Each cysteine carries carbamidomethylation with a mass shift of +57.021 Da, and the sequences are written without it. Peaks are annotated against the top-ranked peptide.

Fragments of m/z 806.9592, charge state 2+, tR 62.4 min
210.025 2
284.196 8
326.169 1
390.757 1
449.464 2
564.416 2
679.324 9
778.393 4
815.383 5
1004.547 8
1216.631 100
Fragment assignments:
b3: 284.196
internal-LPD: 326.169
y6: 679.324
y7: 778.393
y9: 1004.547
y11: 1216.631
Rank 1: ILGLPDLLVSGTCVR
How sure: 90%
Other contenders: nothing close
Molecular formula: C71H125N19O21S; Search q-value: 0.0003; Protein match: Aspartate-semialdehyde dehydrogenase (asdA, A0AAI8ZGG6); Residues: 254-268; Measured neutral mass: 1611.904 Da; Order not shown by the fragments: I1-G3, P5-D6, S10-R15

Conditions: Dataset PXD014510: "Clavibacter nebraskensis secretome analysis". Sample from Clavibacter nebraskensis NCPPB 2581. Experimental condition: material: bacterial secretome; strain: DOAB232 (weakly aggressive); medium: tomato xylem sap (non-host). Proteins were subjected to digestion with trypsin. The instrument was Q Exactive.